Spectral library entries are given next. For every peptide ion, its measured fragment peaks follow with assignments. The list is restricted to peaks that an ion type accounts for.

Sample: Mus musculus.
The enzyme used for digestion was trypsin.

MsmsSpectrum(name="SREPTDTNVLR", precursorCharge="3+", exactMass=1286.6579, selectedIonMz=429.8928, mz=[175.119, 501.312, 373.181, 288.203, 102.055, 686.303, 602.362, 387.270], RelativeIntensity=[100, 82, 59, 51, 50, 41, 39, 38], ion=["y1", "y4", "b3", "y2", "imm(E)", "b6", "y5", "y3"])
Probability: 0.99